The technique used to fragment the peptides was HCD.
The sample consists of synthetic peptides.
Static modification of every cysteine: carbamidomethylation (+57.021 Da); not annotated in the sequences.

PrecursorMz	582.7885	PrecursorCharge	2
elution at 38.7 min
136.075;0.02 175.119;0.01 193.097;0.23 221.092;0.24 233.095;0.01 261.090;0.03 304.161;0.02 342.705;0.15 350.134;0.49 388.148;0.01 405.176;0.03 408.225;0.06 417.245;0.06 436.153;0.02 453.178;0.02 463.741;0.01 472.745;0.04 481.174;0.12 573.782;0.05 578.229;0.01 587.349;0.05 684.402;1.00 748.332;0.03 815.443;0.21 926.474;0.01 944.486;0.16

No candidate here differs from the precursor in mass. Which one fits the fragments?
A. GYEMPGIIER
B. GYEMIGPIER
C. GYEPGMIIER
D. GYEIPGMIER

The peptide is GYEMPGIIER (A).

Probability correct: 99%
Fragment matches:
684.402  y6
350.134  b3
221.092  b2
193.097  a2
815.443  y7
944.486  y8
342.705  y6²⁺
481.174  b4
408.225  y7²⁺
417.245  y3
573.782  precursor-H2O²⁺
587.349  y5
472.745  y8²⁺
261.090  internal EM
748.332  b7
453.178  a4
304.161  y2
136.075  immonium Y
926.474  y8-H2O
463.741  y8-H2O²⁺
233.095  internal EM-CO
578.229  b5
175.119  y1